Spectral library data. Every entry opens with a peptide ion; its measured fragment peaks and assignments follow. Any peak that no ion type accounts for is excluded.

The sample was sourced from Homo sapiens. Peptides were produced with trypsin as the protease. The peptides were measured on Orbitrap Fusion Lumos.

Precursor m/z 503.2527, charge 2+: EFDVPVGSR
102.054	2	a1+
120.080	7	imm F
169.133	3	int VP-CO
175.118	6	y1+
197.128	2	int VP
249.123	16	a2+
258.149	13	y5++
259.107	12	b2-H2O+
277.119	2	b2+
302.147	2	y3-NH3+
319.171	7	y3+
374.134	19	b3-H2O+
392.145	8	b3+
418.240	5	y4+
497.284	3	y5-H2O+
498.267	4	y5-NH3+
515.293	100	y5+
614.361	10	y6+
729.388	18	y7+
Chance of being right: 0.99

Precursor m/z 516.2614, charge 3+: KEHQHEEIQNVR
175.118	48	y1+
240.136	19	b2-H2O+
266.123	21	int HQ
274.187	18	y2+
330.663	37	b5++
388.233	40	y3+
395.184	51	b6++
459.703	59	b7++
510.587	95	precursor-NH3+++
512.767	37	y8++
567.785	26	y9-H2O++
629.374	80	y5+
637.302	22	b10++
645.320	46	y10++
700.835	35	y11-H2O++
701.331	38	y11-NH3++
709.844	38	y11++
758.415	100	y6+
887.457	77	y7+
1024.510	48	y8+
Chance of being right: 0.99

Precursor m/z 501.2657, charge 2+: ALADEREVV
102.055	2	imm E
118.086	5	y1+
157.134	80	a2+
185.129	30	b2+
256.165	3	b3+
514.265	2	int EREV
613.332	4	y5-H2O+
631.343	40	y5+
746.369	27	y6+
785.381	10	b7+
799.402	3	y7-H2O+
817.407	100	y7+
856.456	3	a8+
884.449	5	b8+
930.490	4	y8+
Chance of being right: 0.99

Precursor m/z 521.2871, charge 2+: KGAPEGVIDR
102.055	10	imm E
175.119	32	y1+
187.071	8	int EG
240.133	14	b3-NH3+
257.160	32	b3+
393.211	25	y7++
428.733	12	y8++
512.777	32	precursor-NH3++
559.321	20	y5+
688.367	12	y6+
785.415	100	y7+
856.447	19	y8+
867.449	10	b9+
913.472	74	y9+
Chance of being right: 0.99